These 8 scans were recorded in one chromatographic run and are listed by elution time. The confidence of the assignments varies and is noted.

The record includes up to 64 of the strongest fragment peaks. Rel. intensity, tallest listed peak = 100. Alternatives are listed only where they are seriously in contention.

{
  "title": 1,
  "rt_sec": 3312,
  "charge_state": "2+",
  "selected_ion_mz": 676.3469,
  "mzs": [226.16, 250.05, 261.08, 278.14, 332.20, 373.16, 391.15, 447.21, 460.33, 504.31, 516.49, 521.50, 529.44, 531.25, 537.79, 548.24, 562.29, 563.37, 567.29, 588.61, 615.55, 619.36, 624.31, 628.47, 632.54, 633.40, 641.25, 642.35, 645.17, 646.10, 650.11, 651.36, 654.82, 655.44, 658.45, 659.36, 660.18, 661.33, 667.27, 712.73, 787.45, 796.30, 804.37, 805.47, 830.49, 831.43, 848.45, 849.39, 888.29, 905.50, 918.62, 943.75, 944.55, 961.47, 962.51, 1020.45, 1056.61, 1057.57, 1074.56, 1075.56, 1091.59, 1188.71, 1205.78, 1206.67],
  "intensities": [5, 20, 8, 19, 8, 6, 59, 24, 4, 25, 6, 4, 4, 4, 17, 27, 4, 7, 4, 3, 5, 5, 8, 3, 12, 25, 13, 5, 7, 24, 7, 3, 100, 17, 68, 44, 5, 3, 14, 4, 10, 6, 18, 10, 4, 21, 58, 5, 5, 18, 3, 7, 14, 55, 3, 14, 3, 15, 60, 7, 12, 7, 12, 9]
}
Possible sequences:
1) NYLLK(carb)ETDANK (75%)
2) another sequence or form (25%)
Precursor neutral mass: 1350.679 Da
Peak labels:
1074.56: y9
391.15: b3
848.45: y7
961.47: y8
548.24: y5
504.31: b4
447.21: y4
831.43: y7-NH3
250.05: a2
278.14: b2
804.37: b6
905.50: b7
1057.57: y9-NH3
1020.45: b8
667.27: parent-H2O^2
944.55: y8-NH3
1091.59: b9
805.47: b6 isotope
787.45: b6-NH3
332.20: y3
1075.56: y9 isotope
373.16: b3-H2O
619.36: y10^2
849.39: y7 isotope
531.25: y5-NH3
830.49: y7-H2O
1056.61: y9-H2O
962.51: y8 isotope

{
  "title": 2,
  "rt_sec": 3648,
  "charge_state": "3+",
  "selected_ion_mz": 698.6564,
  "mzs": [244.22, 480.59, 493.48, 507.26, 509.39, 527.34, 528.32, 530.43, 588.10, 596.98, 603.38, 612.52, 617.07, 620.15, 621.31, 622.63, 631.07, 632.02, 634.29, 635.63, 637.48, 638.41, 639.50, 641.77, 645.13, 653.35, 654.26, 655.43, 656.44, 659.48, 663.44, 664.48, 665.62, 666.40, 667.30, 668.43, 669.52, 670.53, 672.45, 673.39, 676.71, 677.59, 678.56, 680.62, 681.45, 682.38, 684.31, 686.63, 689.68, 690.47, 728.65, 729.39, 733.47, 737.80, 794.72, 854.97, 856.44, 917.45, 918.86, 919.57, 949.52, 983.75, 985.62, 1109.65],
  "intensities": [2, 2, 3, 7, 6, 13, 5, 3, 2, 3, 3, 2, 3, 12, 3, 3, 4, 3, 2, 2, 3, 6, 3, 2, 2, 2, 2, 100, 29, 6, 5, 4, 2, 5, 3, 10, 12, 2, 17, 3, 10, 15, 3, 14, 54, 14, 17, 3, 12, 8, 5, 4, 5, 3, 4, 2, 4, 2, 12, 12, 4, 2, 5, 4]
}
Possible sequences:
1) (cam)-AEGARSNIEC(cam)DTLIMDNK (85%)
2) another sequence or form (15%)
Monoisotopic mass: 2092.9518 Da
Error: -2.1 ppm
Precursor neutral mass: 2092.947 Da
Residues the ladder does not order: G3-A4, R5-N7, D11-T12, M15-D16, N17-K18
Peak labels:
681.45: b12^2
672.45: b12-H2O^2
918.86: y16^2
620.15: y10^2 or y5
676.71: y11^2
507.26: y4
985.62: b9
856.44: b8
1109.65: y9
949.52: y8
493.48: b9^2
983.75: y17^2
854.97: y14^2
244.22: y2-NH3
917.45: b16^2

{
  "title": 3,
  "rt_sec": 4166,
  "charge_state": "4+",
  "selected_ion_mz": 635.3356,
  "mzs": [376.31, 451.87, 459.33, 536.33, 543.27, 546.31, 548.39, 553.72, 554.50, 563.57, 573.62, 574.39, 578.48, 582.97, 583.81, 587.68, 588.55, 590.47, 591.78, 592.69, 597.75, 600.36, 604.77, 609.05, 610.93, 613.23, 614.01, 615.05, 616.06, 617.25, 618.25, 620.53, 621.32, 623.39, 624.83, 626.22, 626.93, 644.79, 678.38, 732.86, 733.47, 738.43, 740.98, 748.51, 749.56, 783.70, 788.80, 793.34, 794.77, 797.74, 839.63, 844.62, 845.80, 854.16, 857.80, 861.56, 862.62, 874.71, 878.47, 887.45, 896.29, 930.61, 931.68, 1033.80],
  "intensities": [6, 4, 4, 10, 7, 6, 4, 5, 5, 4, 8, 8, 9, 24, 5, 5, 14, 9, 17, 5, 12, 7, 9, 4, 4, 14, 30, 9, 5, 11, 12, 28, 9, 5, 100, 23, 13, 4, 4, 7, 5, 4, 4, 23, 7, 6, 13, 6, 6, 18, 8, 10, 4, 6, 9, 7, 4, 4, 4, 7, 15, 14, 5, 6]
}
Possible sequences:
1) (carb)-FKRDQNIEYKPSQIIVC(cam)TGAK (55%)
2) FKRDQNIEYK(carb)PSQIIVC(cam)TGAK (20%)
3) FK(carb)RDQNIEYKPSQIIVC(cam)TGAK (5%)
4) another sequence or form (20%)
Precursor neutral mass: 2537.313 Da
Peak labels (first sequence):
748.51: y7
797.74: y14^2
896.29: b14^2
844.62: y8-NH3
536.33: y5
590.47: b4
578.48: y11-H2O^2
839.63: b13^2
749.56: y7 isotope
861.56: y8
376.31: y4
854.16: y15^2
862.62: y8 isotope
845.80: y8-NH3 isotope

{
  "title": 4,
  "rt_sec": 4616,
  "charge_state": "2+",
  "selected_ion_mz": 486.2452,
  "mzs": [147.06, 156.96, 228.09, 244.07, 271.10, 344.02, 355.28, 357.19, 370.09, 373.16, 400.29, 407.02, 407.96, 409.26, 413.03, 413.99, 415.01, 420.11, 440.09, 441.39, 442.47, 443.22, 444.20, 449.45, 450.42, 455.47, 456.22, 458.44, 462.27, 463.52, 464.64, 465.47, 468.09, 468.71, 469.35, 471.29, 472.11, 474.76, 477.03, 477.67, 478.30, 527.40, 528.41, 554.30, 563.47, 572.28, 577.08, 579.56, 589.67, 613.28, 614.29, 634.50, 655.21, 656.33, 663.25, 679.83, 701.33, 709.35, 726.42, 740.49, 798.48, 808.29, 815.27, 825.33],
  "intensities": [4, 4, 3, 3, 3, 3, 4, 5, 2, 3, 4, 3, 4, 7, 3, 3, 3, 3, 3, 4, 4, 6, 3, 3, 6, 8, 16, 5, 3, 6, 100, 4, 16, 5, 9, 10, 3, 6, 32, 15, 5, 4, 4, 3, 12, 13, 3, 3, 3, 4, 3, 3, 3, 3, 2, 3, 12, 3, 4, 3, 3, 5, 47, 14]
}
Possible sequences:
1) (carb)-LNEYYVK (90%)
Monoisotopic mass: 970.4760 Da
Error: -0.2 ppm
Precursor neutral mass: 970.476 Da
Residues the ladder does not order: none
Peak labels:
815.27: y6
477.03: parent-H2O^2
825.33: b6
572.28: y4
701.33: y5
409.26: y3
808.29: b6-NH3
726.42: b5
147.06: y1
709.35: b5-NH3
271.10: b2

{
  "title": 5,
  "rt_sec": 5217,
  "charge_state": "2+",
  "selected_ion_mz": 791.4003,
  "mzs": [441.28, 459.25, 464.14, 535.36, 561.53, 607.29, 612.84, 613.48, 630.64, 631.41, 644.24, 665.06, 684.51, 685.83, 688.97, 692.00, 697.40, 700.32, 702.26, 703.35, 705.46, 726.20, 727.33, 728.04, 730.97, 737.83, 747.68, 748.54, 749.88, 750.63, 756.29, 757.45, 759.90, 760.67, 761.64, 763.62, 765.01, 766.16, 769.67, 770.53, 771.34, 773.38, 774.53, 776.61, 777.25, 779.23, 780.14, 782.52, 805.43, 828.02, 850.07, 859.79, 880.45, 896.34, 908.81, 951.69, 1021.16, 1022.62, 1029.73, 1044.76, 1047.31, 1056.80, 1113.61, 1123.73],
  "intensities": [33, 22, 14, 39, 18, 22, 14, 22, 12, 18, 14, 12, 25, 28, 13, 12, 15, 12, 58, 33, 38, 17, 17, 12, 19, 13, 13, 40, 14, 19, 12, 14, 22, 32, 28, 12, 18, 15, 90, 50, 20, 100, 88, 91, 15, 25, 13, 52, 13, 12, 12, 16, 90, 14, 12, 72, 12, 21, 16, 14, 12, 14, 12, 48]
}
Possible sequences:
1) (carb)-TNTVTAAPTFPQYK (30%)
2) another sequence or form (70%)
Precursor neutral mass: 1580.786 Da
Peak labels:
880.45: y7
951.69: y8
702.26: b7
782.52: parent-H2O^2
1123.73: y10
535.36: y4
703.35: b7 isotope
613.48: b6-H2O
459.25: b4
1022.62: y9
631.41: b6

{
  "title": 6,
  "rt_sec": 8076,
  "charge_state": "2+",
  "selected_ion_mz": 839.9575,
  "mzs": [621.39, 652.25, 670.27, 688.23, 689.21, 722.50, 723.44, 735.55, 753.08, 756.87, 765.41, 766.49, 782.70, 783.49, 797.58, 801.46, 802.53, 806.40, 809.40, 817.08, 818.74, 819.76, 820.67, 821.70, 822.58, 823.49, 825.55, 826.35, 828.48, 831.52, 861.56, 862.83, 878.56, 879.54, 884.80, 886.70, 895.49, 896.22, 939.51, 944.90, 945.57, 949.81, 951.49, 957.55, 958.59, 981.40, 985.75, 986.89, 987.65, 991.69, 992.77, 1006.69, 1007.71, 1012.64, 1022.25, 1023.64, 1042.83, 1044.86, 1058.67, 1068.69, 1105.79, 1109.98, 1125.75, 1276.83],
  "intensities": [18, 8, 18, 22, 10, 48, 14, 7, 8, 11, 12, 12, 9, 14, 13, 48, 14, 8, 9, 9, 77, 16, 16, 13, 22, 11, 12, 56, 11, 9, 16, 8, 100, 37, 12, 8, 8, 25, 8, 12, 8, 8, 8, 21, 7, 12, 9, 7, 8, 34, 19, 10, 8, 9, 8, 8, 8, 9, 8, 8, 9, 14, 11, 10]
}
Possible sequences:
1) SSDLGDLIGVTGK(carb)VFK (75%)
2) SSDLGDLIGVTGKVFK(carb) (15%)
Precursor neutral mass: 1677.900 Da
Peak labels (first sequence):
878.56: y8
801.46: b8
722.50: y6
879.54: y8 isotope
991.69: y9
688.23: b7
957.55: b10
992.77: y9 isotope
670.27: b7-H2O
621.39: y5
861.56: y8-NH3
723.44: y6 isotope
802.53: b8 isotope
783.49: b8-H2O
689.21: b7 isotope
1276.83: y12
939.51: b10-H2O
1058.67: b11
753.08: y14^2
958.59: b10 isotope

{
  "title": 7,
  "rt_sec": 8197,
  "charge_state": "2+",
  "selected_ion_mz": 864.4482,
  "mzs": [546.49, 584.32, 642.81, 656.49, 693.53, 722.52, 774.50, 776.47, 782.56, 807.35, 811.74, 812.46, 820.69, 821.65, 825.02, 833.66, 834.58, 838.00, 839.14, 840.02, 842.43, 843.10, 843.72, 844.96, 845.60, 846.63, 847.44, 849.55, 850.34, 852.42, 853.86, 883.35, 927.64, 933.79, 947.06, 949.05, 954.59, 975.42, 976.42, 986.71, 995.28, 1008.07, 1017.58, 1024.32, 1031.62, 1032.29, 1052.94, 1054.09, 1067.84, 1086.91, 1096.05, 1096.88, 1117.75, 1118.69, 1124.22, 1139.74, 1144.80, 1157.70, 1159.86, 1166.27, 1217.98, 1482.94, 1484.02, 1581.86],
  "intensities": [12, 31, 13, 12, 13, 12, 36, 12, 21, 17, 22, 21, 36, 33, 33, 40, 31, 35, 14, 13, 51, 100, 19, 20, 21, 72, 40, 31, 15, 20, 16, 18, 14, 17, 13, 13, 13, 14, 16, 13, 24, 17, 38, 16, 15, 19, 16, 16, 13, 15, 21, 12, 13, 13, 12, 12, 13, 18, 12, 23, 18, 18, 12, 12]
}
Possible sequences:
1) (carb)-LANEILDAANNTGAAVK (40%)
2) another sequence or form (60%)
Precursor neutral mass: 1726.882 Da
Peak labels:
774.50: y8
584.32: b5
845.60: y9
812.46: b7
883.35: b8
1031.62: y11
954.59: b9
1144.80: y12
546.49: y6
1581.86: b16

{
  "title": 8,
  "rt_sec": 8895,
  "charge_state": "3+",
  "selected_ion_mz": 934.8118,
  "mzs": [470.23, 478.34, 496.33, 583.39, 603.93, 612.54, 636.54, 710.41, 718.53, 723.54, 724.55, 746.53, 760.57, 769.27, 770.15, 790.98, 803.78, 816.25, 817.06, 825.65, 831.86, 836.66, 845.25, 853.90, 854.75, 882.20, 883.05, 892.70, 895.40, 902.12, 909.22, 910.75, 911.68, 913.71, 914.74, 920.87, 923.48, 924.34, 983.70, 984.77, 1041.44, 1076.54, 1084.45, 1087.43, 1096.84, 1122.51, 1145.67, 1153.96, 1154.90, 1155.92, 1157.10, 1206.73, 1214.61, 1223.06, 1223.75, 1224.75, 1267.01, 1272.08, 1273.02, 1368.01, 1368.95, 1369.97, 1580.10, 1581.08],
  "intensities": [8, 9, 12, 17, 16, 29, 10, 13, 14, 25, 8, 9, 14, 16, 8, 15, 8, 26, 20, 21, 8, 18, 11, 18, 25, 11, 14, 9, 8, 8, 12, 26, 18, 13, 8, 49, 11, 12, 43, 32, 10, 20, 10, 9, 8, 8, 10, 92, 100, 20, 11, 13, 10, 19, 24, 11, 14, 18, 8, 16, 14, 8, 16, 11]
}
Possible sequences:
1) (carb)-DISHPNRQMTPDTIGLFISYLVNK (70%)
2) another sequence or form (30%)
Precursor neutral mass: 2801.414 Da
Peak labels:
1153.96: y10
983.70: y8
984.77: y8 isotope
612.54: b10^2
910.75: b16^2
723.54: y6
1223.75: b10
825.65: b14^2
1223.06: y21^2
1272.08: b22^2
836.66: y7
1580.10: y14
769.27: b13^2
1368.01: y12
1368.95: y12 isotope
718.53: b12^2
1206.73: b10-NH3
496.33: b4 or b8^2
1581.08: y14 isotope
1224.75: b10 isotope
1084.45: b19^2
636.54: y5
478.34: b4-H2O
724.55: y6 isotope
1096.84: y9
1122.51: b9

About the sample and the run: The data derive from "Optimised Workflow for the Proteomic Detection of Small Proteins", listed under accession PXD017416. Organism(s): Bacillus subtilis subsp. subtilis str. 168. The sample: strain: 168 trp+; material: cells; extract: Lys-C digest; method: LTQ Orbitrap Elite, CID. The fragments were produced by CID. Low-resolution MS/MS; allow 0.5 m/z on fragment masses.